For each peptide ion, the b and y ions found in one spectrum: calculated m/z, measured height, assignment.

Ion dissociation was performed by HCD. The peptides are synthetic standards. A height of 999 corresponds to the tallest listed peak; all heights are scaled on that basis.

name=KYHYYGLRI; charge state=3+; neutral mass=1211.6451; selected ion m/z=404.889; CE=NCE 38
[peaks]
m/z 132.1019 intensité 23 "y1",
m/z 215.1159 intensité 29 "b3++",
m/z 288.2030 intensité 185 "y2",
m/z 292.1656 intensité 55 "b2",
m/z 311.1896 intensité 23 "y5++",
m/z 401.2871 intensité 100 "y3",
m/z 429.2245 intensité 200 "b3",
m/z 458.3085 intensité 999 "y4",
m/z 461.2507 intensité 96 "y7++",
m/z 592.2878 intensité 20 "b4",
m/z 621.3719 intensité 653 "y5",
m/z 784.4352 intensité 440 "y6",
m/z 921.4941 intensité 15 "y7"
$$$$

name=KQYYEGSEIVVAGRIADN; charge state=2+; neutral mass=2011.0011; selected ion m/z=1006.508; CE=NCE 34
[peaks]
m/z 257.1608 intensité 378 "b2",
m/z 420.2242 intensité 419 "b3",
m/z 716.3686 intensité 640 "y7",
m/z 815.4370 intensité 639 "y8",
m/z 914.5054 intensité 655 "y9",
m/z 1027.5895 intensité 450 "y10",
m/z 1156.6321 intensité 312 "y11",
m/z 1300.6855 intensité 999 "y13"
$$$$

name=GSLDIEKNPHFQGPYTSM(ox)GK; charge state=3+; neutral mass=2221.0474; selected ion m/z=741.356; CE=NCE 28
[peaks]
m/z 145.0608 intensité 186 "b2",
m/z 147.1128 intensité 96 "y1",
m/z 204.1343 intensité 260 "y2",
m/z 258.1448 intensité 147 "b3",
m/z 351.1697 intensité 144 "y3",
m/z 373.1718 intensité 999 "b4",
m/z 400.1864 intensité 47 "y7++",
m/z 438.2017 intensité 185 "y4",
m/z 486.2558 intensité 328 "b5",
m/z 539.2494 intensité 116 "y5",
m/z 546.2776 intensité 720 "b10++",
m/z 566.2606 intensité 99 "y10++",
m/z 615.2985 intensité 147 "b6",
m/z 619.8118 intensité 365 "b11++",
m/z 634.7900 intensité 378 "y11++",
m/z 683.3165 intensité 529 "y12++",
m/z 683.8411 intensité 793 "b12++",
m/z 702.3127 intensité 65 "y6",
m/z 712.3519 intensité 300 "b13++",
m/z 740.3379 intensité 305 "y13++",
m/z 743.3934 intensité 93 "b7",
m/z 799.3655 intensité 303 "y7",
m/z 804.3854 intensité 544 "y14++",
m/z 842.4099 intensité 93 "b15++",
m/z 856.3869 intensité 658 "y8",
m/z 868.9067 intensité 964 "y15++",
m/z 892.9338 intensité 49 "b16++",
m/z 925.4487 intensité 448 "y16++",
m/z 936.4498 intensité 41 "b17++",
m/z 954.4891 intensité 91 "b9",
m/z 982.9622 intensité 651 "y17++",
m/z 984.4455 intensité 381 "y9",
m/z 1009.9675 intensité 43 "b18++",
m/z 1039.5043 intensité 139 "y18++",
m/z 1091.5480 intensité 140 "b10",
m/z 1131.5139 intensité 332 "y10",
m/z 1365.6256 intensité 146 "y12"
$$$$

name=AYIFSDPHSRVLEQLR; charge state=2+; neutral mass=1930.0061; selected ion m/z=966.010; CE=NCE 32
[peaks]
m/z 175.1190 intensité 37 "y1",
m/z 235.1077 intensité 35 "b2",
m/z 348.1918 intensité 35 "b3",
m/z 416.2616 intensité 29 "y3",
m/z 617.8544 intensité 999 "y10++",
m/z 757.4567 intensité 16 "y6",
m/z 1515.7590 intensité 20 "b13"
$$$$

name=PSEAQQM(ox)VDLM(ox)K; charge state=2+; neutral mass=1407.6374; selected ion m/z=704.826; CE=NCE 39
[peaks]
m/z 147.1128 intensité 518 "y1",
m/z 185.0921 intensité 999 "b2",
m/z 294.1482 intensité 667 "y2",
m/z 314.1347 intensité 796 "b3",
m/z 385.1718 intensité 571 "b4",
m/z 407.2323 intensité 395 "y3",
m/z 513.2303 intensité 268 "b5",
m/z 522.2592 intensité 403 "y4",
m/z 621.3276 intensité 197 "y5",
m/z 641.2889 intensité 98 "b6",
m/z 788.3243 intensité 107 "b7",
m/z 1002.4197 intensité 141 "b9",
m/z 1095.5173 intensité 86 "y9"
$$$$

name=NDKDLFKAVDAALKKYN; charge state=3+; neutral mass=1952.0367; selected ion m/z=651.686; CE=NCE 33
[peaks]
m/z 133.0608 intensité 999 "y1",
m/z 230.0771 intensité 449 "b2",
m/z 296.1241 intensité 465 "y2",
m/z 358.1721 intensité 168 "b3",
m/z 404.2398 intensité 526 "y7++",
m/z 424.2191 intensité 613 "y3",
m/z 461.7533 intensité 219 "y8++",
m/z 466.7455 intensité 507 "b8++",
m/z 473.1991 intensité 490 "b4",
m/z 516.2797 intensité 205 "b9++",
m/z 552.3140 intensité 631 "y4",
m/z 573.7931 intensité 387 "b10++",
m/z 586.2831 intensité 378 "b5",
m/z 610.8535 intensité 212 "y11++",
m/z 665.3981 intensité 342 "y5",
m/z 684.3877 intensité 441 "y12++",
m/z 733.3515 intensité 551 "b6",
m/z 736.4352 intensité 487 "y6",
m/z 740.9297 intensité 371 "y13++",
m/z 798.4432 intensité 991 "y14++",
m/z 807.4723 intensité 463 "y7",
m/z 829.4672 intensité 177 "b15++",
m/z 861.4465 intensité 213 "b7",
m/z 862.4907 intensité 480 "y15++",
m/z 920.0042 intensité 252 "y16++",
m/z 922.4993 intensité 821 "y8",
m/z 932.4836 intensité 236 "b8",
m/z 1021.5677 intensité 303 "y9",
m/z 1092.6047 intensité 350 "y10"
$$$$

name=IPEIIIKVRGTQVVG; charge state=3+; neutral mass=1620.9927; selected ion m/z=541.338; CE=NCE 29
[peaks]
m/z 175.1077 intensité 225 "y2",
m/z 211.1441 intensité 58 "b2",
m/z 340.1867 intensité 153 "b3",
m/z 453.2708 intensité 146 "b4",
m/z 531.8553 intensité 19 "b9++",
m/z 566.3548 intensité 110 "b5",
m/z 585.3719 intensité 12 "y11++",
m/z 610.8899 intensité 23 "b11++",
m/z 641.9139 intensité 30 "y12++",
m/z 674.9192 intensité 691 "b12++",
m/z 679.4389 intensité 26 "b6",
m/z 706.4352 intensité 71 "y13++",
m/z 724.4534 intensité 999 "b13++",
m/z 754.9616 intensité 311 "y14++",
m/z 815.4734 intensité 19 "y8",
m/z 943.5684 intensité 13 "y9",
m/z 1056.6523 intensité 12 "y10"
$$$$

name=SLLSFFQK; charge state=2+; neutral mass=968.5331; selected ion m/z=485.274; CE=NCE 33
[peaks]
m/z 147.1128 intensité 259 "y1",
m/z 201.1234 intensité 904 "b2",
m/z 275.1714 intensité 197 "y2",
m/z 422.2398 intensité 275 "y3",
m/z 569.3082 intensité 181 "y4",
m/z 656.3402 intensité 822 "y5",
m/z 769.4243 intensité 999 "y6"
$$$$

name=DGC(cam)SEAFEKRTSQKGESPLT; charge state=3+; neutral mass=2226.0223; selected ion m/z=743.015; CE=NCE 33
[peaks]
m/z 120.0655 intensité 718 "y1",
m/z 173.0557 intensité 350 "b2",
m/z 233.1496 intensité 172 "y2",
m/z 330.2024 intensité 879 "y3",
m/z 333.0863 intensité 959 "b3",
m/z 417.2344 intensité 255 "y4",
m/z 420.1183 intensité 132 "b4",
m/z 549.1609 intensité 161 "b5",
m/z 620.1981 intensité 157 "b6",
m/z 666.3675 intensité 322 "y12++",
m/z 730.8888 intensité 342 "y13++",
m/z 731.3934 intensité 302 "y7",
m/z 804.4230 intensité 302 "y14++",
m/z 812.8729 intensité 165 "b14++",
m/z 839.9416 intensité 854 "y15++",
m/z 904.4629 intensité 561 "y16++",
m/z 905.9048 intensité 260 "b16++",
m/z 947.9789 intensité 945 "y17++",
m/z 949.4209 intensité 999 "b17++",
m/z 997.9473 intensité 149 "b18++",
m/z 1027.9943 intensité 136 "y18++",
m/z 1054.4893 intensité 257 "b19++",
m/z 1056.5049 intensité 213 "y19++"
$$$$